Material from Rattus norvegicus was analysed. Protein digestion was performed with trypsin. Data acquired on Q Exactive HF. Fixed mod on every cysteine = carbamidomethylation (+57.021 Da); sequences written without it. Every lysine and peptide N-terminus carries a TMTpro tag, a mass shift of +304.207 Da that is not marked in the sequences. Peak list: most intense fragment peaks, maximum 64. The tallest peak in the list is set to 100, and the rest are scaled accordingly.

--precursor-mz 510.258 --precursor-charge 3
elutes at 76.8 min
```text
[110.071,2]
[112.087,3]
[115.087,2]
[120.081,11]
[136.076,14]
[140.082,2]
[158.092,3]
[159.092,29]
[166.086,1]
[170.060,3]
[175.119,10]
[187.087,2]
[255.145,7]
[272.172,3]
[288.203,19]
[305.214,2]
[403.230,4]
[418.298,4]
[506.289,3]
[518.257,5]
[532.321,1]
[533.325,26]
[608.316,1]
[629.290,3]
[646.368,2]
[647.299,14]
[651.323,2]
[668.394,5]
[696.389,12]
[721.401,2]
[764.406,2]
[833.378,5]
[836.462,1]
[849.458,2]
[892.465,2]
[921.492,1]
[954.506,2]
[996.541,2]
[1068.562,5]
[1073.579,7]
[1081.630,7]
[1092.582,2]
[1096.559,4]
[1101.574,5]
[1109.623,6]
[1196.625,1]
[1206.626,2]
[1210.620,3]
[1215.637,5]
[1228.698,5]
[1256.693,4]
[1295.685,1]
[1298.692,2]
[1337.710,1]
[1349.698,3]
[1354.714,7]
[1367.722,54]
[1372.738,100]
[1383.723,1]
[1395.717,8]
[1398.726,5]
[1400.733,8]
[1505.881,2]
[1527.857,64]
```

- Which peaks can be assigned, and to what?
  112.087 [imm(R-NH3)] | 136.076 [imm(Y)] | 158.092 [y1-NH3+] | 159.092 [imm(W)] | 175.119 [y1+] | 288.203 [y2+] | 305.214 [intact tag] | 403.230 [y3+] | 418.298 [b1+] | 518.257 [y4+] | 533.325 [b2+] | 629.290 [y5-H2O+] | 647.299 [y5+] | 668.394 [a3+] | 696.389 [b3+] | 833.378 [y6+]

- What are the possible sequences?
  LDYWEDDLR
ID confidence: 99%

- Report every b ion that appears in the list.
  b1, b2 and b3.

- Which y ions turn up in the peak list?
  y1, y2, y3, y4, y5 and y6.

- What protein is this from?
  Neurobeachin (Nbea, A0A8I6AP41), residues 2057 to 2065 (other genes whose proteins hold it: 1).